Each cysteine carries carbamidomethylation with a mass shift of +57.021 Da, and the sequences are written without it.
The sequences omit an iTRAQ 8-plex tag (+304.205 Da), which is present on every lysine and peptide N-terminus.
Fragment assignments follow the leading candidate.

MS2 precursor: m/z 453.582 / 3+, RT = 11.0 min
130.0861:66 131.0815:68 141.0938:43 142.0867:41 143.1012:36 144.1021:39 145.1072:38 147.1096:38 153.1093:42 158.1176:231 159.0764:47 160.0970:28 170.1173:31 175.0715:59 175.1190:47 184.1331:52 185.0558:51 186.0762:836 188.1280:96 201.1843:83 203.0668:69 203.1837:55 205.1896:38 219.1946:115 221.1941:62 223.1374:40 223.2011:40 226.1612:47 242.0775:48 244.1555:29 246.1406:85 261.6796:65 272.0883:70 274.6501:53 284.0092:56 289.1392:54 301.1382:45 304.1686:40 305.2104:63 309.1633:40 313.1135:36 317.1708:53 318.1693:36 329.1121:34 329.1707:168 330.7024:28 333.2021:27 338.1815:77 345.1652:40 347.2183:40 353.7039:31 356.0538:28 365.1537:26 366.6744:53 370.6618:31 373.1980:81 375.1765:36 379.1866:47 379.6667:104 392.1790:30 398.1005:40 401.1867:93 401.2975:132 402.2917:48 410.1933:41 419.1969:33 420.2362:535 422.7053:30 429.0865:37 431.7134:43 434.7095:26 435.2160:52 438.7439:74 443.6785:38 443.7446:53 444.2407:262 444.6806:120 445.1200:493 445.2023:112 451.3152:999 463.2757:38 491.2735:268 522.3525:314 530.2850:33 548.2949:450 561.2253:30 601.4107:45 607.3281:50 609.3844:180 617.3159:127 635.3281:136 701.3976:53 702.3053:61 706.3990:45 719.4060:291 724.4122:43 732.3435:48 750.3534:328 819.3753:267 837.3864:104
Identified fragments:
451.32,y1
226.16,y1²⁺
522.35,y2
261.68,y2²⁺
609.38,y3
724.41,y4
420.24,b1
491.27,b2
548.29,b3
635.33,b4
750.35,b5
837.39,b6
706.40,y4-H2O
353.70,y4-H2O²⁺
530.29,b3-H2O
617.32,b4-H2O
732.34,b5-H2O
819.38,b6-H2O
463.28,a2
607.33,a4
305.21,cleaved tag
Match: DAGSDSAK
Assignment confidence: confident
Molecular formula: C42[13C]14H95N15[15N]2O21
Monoisotopic mass: 1357.7299 Da
Cleavages seen: 7 of 7
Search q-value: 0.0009

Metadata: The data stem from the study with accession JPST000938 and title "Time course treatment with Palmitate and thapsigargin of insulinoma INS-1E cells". The sample was taken from Rattus rattus. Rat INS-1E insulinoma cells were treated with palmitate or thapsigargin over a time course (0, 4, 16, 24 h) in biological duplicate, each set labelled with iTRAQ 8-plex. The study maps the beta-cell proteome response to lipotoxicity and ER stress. Conditions of this sample: material: INS-1E insulinoma cells; strain: INS-1E. The peptides come from proteins digested with trypsin. Mass spectrometer: LTQ Orbitrap Velos. Fragmentation method: HCD.